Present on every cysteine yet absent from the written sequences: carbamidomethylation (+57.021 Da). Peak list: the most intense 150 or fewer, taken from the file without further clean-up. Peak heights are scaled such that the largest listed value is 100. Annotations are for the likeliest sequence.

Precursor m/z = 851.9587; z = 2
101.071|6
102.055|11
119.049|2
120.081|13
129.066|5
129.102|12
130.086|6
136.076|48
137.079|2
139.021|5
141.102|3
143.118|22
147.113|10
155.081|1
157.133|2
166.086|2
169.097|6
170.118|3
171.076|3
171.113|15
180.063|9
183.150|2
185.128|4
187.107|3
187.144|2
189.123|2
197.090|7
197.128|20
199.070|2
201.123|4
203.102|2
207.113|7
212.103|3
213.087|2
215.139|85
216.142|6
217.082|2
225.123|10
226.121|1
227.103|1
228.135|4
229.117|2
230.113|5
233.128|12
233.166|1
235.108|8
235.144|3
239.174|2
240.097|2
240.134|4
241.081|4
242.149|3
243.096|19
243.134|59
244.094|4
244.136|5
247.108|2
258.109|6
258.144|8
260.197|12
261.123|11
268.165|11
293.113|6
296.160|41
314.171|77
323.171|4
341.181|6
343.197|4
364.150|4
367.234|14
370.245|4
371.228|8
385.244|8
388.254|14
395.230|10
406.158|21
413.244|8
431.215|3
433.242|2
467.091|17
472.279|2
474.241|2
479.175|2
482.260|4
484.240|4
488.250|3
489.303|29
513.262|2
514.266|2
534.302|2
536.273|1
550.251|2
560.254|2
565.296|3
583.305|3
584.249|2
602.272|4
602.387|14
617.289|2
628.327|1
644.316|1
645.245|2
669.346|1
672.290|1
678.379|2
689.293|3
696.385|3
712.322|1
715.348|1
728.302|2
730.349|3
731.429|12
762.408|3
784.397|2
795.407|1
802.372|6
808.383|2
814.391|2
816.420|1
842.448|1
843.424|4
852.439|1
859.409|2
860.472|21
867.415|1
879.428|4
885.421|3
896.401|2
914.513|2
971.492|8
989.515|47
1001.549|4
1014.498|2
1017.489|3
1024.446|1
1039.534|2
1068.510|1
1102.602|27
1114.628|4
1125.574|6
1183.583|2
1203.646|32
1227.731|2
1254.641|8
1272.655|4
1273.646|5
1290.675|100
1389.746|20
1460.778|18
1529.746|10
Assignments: 147.113: y1 +K, 260.197: y2 +L, 388.254: y3 +Q, 489.303: y4 +T, 602.387: y5 +L, 731.429: y6 +E, 860.472: y7 +E, 989.515: y8 +E, 1102.602: y9 +L, 1203.646: y10 +T, 1290.675: y11 +S, 1389.746: y12 +V, 1460.778: y13 +A, 243.134: b2 +EI, 314.171: b3 +A, 413.244: b4 +V, 129.102: y1-H2O, 130.086: y1-NH3, 370.245: y3-H2O, 371.228: y3-NH3, 472.279: y4-NH3, 1273.646: y11-NH3, 225.123: b2-H2O, 296.160: b3-H2O, 395.230: b4-H2O, 482.260: b5-H2O, 583.305: b6-H2O, 102.055: a1, 215.139: a2, 385.244: a4, 143.118: internal AV-CO, 157.133: internal IA-CO, 169.097: internal VS-H2O, 171.113: internal AV, 185.128: internal IA, 187.107: internal VS, 212.103: internal TQ-H2O, 230.113: internal TQ, 240.134: internal AVS-H2O, 242.149: internal QL, 258.144: internal AVS, 343.197: internal LTQ, 431.215: internal STLE, 101.071: immonium Q, 216.142: a2 isotope, 244.136: b2 isotope
Suggested sequence: EIAVSTLEEELTQLK (0.99)
Elemental formula: C74H127N17O28
Monoisotopic mass: 1701.9036 Da
Precursor mass error: -0.5 ppm
Explained intensity: 63%
Bonds covered: 13 of 14
Protein match: Ribosome-binding protein 1a (rrbp1a, B8A4D7)
Taxon: Danio rerio
Stretches of unproven order: E1-I2

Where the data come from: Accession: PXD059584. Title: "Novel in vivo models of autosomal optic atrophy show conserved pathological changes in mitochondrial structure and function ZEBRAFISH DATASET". The sample is from Danio rerio. Enzymatic digestion was performed using trypsin. MS/MS acquired on Q Exactive. Processing: isotope clusters collapsed and converted to charge 1; other peaks left as measured.